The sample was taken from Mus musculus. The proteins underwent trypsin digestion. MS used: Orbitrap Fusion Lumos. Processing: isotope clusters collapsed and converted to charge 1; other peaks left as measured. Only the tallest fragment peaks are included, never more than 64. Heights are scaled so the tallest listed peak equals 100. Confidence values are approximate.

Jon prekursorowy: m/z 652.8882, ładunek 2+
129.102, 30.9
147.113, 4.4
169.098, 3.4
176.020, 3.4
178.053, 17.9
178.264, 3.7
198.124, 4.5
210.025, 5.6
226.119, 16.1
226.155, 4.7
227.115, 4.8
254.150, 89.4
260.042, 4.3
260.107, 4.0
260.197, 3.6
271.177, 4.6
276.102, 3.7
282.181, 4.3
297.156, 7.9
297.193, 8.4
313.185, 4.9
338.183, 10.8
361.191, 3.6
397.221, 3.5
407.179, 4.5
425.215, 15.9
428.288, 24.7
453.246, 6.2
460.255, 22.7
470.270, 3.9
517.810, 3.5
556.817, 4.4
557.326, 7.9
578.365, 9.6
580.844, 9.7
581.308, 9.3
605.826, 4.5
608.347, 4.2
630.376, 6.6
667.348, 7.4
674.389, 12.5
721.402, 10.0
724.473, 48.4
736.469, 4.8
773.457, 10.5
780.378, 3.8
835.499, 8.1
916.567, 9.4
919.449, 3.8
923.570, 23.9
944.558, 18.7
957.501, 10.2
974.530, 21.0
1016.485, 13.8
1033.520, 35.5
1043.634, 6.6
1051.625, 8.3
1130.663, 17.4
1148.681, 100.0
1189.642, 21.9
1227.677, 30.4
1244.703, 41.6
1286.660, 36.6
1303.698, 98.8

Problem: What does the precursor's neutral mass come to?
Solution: 1303.762 Da; that is (m/z − 1.00728) times 2.

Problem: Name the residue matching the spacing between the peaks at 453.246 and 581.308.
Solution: The observed gap, 128.062, agrees with the residue mass of glutamine (Q), 128.059.

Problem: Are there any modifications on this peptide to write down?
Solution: Yes, it has carbamidomethylation on the N-terminus.

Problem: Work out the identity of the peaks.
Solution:
147.113  y1 +K
260.197  y2 +L
428.288  y4 +PA
724.473  y7 +PAK
923.570  y9 +AQ
1051.625  y10 +Q
1148.681  y11 +P
254.150  b2 +[+57.0215]-VP
453.246  b4 +QA
581.308  b5 +Q
835.499  y8-NH3
129.102  a1
226.155  a2
282.181  int(PAL)
297.156  int(PQA)
297.193  int(PAK)
425.215  int(PQAQ)
578.365  int(PAKPAL)

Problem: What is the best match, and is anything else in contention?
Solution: [+57.0215]-VPQAQPAKPALK
How sure: 85%

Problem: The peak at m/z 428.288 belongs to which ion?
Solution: The peak at m/z 428.288 is the ion y4, which here means the last 4 residues (PALK), charge 1+.

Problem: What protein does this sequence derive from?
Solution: Double-stranded RNA-binding protein Staufen homolog 1 (Stau1, Q9Z108), residues 266 to 277.

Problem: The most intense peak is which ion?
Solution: Ion y11 is the peak at m/z 1148.681: the last 11 residues (PQAQPAKPALK), charge 1+.